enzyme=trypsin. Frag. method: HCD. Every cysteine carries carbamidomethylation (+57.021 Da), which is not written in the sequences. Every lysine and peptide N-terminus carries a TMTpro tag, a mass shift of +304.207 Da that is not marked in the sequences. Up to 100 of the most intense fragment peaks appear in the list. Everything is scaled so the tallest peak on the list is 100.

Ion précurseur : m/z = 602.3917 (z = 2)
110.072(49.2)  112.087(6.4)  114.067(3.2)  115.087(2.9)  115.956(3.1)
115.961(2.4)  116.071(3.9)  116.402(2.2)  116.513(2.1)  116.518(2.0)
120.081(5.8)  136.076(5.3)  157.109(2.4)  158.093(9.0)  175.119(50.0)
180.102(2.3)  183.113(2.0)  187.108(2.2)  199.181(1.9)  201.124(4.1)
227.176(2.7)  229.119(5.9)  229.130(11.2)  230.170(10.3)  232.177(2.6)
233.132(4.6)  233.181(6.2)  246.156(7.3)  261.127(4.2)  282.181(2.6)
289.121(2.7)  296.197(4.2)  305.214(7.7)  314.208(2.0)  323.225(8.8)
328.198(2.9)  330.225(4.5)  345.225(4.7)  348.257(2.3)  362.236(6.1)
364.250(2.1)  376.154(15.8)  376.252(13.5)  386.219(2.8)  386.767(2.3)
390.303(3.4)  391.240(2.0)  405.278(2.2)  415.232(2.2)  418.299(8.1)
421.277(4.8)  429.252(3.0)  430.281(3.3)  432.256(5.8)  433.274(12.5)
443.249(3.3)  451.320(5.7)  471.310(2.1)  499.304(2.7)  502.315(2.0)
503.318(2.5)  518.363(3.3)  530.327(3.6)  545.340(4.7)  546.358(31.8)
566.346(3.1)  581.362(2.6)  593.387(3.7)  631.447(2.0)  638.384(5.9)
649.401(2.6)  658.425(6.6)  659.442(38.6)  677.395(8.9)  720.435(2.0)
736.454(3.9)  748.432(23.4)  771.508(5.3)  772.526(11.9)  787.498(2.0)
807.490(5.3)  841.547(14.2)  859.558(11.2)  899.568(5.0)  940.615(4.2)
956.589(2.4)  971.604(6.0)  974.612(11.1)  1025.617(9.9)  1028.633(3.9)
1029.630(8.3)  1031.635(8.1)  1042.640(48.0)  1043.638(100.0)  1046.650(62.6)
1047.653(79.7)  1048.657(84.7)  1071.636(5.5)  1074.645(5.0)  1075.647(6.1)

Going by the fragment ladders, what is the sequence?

In neutral form, the 2+ precursor at m/z 602.3917 has a mass of 1202.769 Da.

y series (read from the C-terminus; start 19.018, water plus a proton):
y1 175.119: +156.101 = R
y2 246.156: +71.037 = A
y3 345.225: +99.069 = V
y4 432.256: +87.031 = S
y5 545.340: +113.084 = L/I
y6 658.425: +113.085 = L/I
y7 771.508: +113.083 = L/I
Gap between the last y ion and the whole peptide (MH+): 432.27 = possibly Q, or A + G, after taking off the terminal +304.21

The b series is read from the N-terminus and starts from a proton (1.007):
b1 362.236: +361.229 = G with the terminal +304.21
b2 433.274: +71.038 = A
b3 546.358: +113.084 = L/I
b4 659.442: +113.084 = L/I
b5 772.526: +113.084 = L/I
b6 859.558: +87.032 = S
Interval from the last b ion to the full peptide (MH+ less H2O): 326.21 = residues not identified by this step

The matched peptide reads GAILLSVAR and has a calculated mass of 1202.767 Da. The masses do not tell L from I, so that choice is not read from the ladders.

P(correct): 0.99
Peak identities: 112.09 [Imm-R-NH3], 157.11 [y1-H2O], 158.09 [y1-NH3], 175.12 [y1], 229.13 [y2-NH3], 246.16 [y2], 296.20 [int. LLS-H2O], 305.21 [cleaved tag], 314.21 [int. LLS], 328.20 [y3-NH3], 345.23 [y3], 362.24 [b1], 405.28 [a2], 415.23 [y4-NH3], 432.26 [y4], 433.27 [b2], 518.36 [a3], 545.34 [y5], 546.36 [b3], 593.39 [precursor-H2O^2], 631.45 [a4], 658.43 [y6], 659.44 [b4], 771.51 [y7], 772.53 [b5], 841.55 [b6-H2O], 859.56 [b6], 940.62 [b7-H2O]
Likely interfering peptide: APGFAHLAGLDK (3+), giving 451.32 [y1], 530.33 [b3], 566.35 [y2], 677.40 [b4], 736.45 [y4], 748.43 [b5], 807.49 [y5]